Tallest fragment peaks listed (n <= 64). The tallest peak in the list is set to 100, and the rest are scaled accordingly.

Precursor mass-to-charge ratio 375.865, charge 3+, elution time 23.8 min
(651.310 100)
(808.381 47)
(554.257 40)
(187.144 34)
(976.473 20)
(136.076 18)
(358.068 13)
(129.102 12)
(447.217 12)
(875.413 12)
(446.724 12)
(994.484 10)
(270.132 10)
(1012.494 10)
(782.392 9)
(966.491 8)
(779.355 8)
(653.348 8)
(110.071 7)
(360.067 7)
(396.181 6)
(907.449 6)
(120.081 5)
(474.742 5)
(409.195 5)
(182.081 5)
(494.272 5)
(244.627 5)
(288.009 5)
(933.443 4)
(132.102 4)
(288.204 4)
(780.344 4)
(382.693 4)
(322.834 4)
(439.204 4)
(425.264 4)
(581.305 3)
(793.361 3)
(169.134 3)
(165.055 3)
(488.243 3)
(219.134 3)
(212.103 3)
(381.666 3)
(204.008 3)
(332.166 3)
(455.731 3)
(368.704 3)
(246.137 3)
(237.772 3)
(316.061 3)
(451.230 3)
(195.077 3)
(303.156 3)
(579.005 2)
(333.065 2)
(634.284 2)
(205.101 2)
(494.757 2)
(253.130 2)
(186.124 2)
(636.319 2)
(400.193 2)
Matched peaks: immonium H (110.071), y1+ (132.102), b3++ (205.101), y2+ (219.134), b6-NH3++ (396.181), int. RDQ (400.193), b3+ (409.195), y8++ (494.757), b6+ (808.381), b7+ (907.449), a8+ (966.491), b8-H2O+ (976.473), b8+ (994.484)
Plausible peptides:
#1 HRDQRDVSL	secure, 99%
Mods: none
Formula: C45H76N18O16
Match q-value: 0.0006
Neutral mass: 1124.573 Da
Residues whose order the peaks leave open: R2-D3, Q4-D6

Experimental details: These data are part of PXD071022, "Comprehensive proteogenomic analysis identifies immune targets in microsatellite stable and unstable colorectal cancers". Source species: Homo sapiens. Sample details: material: primary tumor tissue (colon); clinical group: colorectal adenocarcinoma; extract: HLA class I peptides (W6/32 immunoprecipitation). The experiment did not involve protease digestion of the sample. What were the spectra measured on? Orbitrap Ascend.